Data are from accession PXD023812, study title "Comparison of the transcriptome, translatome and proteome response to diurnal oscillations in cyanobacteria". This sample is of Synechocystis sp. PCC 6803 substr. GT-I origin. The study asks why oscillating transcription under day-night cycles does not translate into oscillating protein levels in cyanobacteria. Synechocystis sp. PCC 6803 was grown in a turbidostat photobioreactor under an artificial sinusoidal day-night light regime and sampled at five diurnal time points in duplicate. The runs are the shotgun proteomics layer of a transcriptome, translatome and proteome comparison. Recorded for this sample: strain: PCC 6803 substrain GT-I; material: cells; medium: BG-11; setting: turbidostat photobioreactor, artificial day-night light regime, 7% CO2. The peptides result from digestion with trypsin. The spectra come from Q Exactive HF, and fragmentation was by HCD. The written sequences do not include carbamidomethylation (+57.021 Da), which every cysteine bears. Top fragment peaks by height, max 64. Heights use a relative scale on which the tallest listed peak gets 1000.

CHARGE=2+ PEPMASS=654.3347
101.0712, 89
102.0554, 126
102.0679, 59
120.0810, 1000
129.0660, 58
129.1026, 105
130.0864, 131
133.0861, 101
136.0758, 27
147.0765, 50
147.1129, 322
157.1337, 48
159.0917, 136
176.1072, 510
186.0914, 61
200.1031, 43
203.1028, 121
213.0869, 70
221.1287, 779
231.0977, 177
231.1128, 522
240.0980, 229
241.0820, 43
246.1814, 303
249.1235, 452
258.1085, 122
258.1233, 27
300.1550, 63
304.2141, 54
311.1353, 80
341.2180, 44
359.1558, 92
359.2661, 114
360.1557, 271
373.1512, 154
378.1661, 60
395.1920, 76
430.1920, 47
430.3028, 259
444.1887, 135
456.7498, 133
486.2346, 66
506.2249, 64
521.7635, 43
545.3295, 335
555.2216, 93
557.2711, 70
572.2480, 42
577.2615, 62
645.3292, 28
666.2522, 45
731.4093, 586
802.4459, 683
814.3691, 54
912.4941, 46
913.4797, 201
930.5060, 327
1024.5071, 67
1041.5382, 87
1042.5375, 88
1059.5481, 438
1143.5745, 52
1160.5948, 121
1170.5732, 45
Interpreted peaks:
147.1129 → y(1)+ +K
246.1814 → y(2)+ +V
359.2661 → y(3)+ +I
430.3028 → y(4)+ +A
545.3295 → y(5)+ +D
731.4093 → y(6)+ +W
802.4459 → y(7)+ +A
930.5060 → y(8)+ +Q
1059.5481 → y(9)+ +E
1160.5948 → y(10)+ +T
249.1235 → b(2)+ +FT
378.1661 → b(3)+ +E
506.2249 → b(4)+ +Q
577.2615 → b(5)+ +A
129.1026 → y(1)-H2O+
130.0864 → y(1)-NH3+
912.4941 → y(8)-H2O+
913.4797 → y(8)-NH3+
456.7498 → y(8)-H2O++
1041.5382 → y(9)-H2O+
521.7635 → y(9)-NH3++
1143.5745 → y(10)-NH3+
231.1128 → b(2)-H2O+
360.1557 → b(3)-H2O+
221.1287 → a(2)+
645.3292 → precursor-H2O++
200.1031 → int QA
203.1028 → int TE-CO
213.0869 → int TE-H2O
231.0977 → int TE
240.0980 → int EQ-H2O
258.1085 → int EQ
258.1233 → int AW
300.1550 → int DAI
359.1558 → int TEQ
373.1512 → int AWD
430.1920 → int TEQA
444.1887 → int AWDA
486.2346 → int WDAI
101.0712 → immonium Q
102.0554 → immonium E
120.0810 → immonium F
159.0917 → immonium W
1042.5375 → y(9)-H2O+ 13C
Potential peptides:
- FTEQAWDAIVK [99%]
Bonds covered: 10 of 10 | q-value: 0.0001 | Observed mass: 1306.655 Da